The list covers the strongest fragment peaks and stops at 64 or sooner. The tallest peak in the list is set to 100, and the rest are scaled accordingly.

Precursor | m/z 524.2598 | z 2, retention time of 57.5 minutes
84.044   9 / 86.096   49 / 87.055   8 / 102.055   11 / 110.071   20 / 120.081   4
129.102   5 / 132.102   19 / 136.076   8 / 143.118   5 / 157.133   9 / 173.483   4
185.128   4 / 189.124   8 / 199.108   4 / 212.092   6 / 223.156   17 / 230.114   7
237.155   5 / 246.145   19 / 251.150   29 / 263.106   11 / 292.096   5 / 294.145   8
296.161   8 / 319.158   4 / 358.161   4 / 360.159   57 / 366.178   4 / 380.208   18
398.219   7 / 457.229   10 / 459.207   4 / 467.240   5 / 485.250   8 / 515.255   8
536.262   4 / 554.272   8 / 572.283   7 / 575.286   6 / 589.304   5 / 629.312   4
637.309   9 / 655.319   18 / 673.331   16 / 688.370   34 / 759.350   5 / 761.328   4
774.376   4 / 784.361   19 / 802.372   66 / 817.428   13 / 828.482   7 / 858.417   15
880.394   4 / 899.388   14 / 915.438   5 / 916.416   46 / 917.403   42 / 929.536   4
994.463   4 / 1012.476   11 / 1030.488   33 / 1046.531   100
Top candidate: HLFSSTENL (99%)
Modified residues: none | Monoisotopic mass: 1046.5033 Da | Backbone bonds with an ion: 7 of 8 | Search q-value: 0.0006 | Source protein: Rab11 family-interacting protein 1 (RAB11FIP1, Q6WKZ4) | Protein positions: 353-361 | Species: Homo sapiens | Neutral mass: 1046.505 Da
Identified fragments: 132.102 [y1], 246.145 [y2], 251.150 [b2], 398.219 [b3], 485.250 [b4], 572.283 [b5], 673.331 [b6], 802.372 [b7], 916.416 [b8], 358.161 [y3-NH3], 459.207 [y4-NH3], 380.208 [b3-H2O], 467.240 [b4-H2O], 554.272 [b5-H2O], 655.319 [b6-H2O], 784.361 [b7-H2O], 899.388 [b8-NH3], 223.156 [a2], 774.376 [a7], 515.255 [parent-H2O 2+], 84.044 [E-H2O immonium], 86.096 [L/I immonium], 87.055 [N immonium], 102.055 [E immonium], 110.071 [H immonium], 120.081 [F immonium]

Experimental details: Sample source (organism): Homo sapiens. Sample conditions: run type: fraction series; strain: SK-N-MC expressing HLA-A*02:01; material: cells; health: Ewing sarcoma; treatment: untreated; extract: HLA class I peptides (bb7.2 immunoprecipitation); fraction: 10. The peptides were measured without protease digestion. Measured on Orbitrap Fusion.